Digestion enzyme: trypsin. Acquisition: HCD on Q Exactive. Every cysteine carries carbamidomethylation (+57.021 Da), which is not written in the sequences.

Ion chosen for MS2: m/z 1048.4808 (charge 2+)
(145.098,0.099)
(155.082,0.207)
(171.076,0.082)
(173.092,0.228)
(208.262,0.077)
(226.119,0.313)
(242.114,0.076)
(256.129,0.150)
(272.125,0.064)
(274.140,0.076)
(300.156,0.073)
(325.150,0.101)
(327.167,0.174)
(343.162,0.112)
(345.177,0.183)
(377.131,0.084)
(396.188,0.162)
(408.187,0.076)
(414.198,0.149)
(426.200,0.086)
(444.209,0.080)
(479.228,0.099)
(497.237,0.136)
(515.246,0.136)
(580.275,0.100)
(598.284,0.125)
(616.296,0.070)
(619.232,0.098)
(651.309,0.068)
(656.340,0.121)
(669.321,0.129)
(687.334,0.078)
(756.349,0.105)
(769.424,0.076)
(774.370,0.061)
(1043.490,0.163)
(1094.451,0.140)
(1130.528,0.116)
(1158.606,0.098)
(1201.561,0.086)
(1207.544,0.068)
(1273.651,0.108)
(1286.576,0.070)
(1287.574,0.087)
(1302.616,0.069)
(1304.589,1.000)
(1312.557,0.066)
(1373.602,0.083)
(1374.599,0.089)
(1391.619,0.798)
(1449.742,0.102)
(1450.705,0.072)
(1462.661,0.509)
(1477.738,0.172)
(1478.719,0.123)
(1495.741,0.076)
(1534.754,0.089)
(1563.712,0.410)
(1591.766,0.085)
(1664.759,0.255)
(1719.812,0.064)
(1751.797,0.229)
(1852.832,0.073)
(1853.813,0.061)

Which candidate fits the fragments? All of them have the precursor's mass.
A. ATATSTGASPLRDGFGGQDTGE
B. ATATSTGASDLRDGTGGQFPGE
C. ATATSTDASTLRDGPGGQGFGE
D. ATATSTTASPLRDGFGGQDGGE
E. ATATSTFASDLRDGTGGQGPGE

The answer is D. Matched b and y fragment ions: 7 for A, 8 for B, 6 for C, 19 for D and 7 for E.

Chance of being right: 99%
Matched peaks:
a2	145.098
b2-H2O	155.082
b2	173.092
b3-H2O	226.119
int(ASP)	256.129
int(TAT)	274.140
b4-H2O	327.167
b4	345.177
y4	377.131
b5-H2O	414.198
b6-H2O	515.246
b7-H2O	616.296
y7	619.232
b8-H2O	687.334
b9-H2O	774.370
y11	1094.451
b12	1158.606
y12	1207.544
b13	1273.651
y13-H2O	1286.576
y13-NH3	1287.574
y13	1304.589
y14-H2O	1373.602
y14-NH3	1374.599
y14	1391.619
a15	1449.742
y15	1462.661
b15	1477.738
b16	1534.754
y16	1563.712
b17	1591.766
y17	1664.759
b18	1719.812
y18	1751.797
y19	1852.832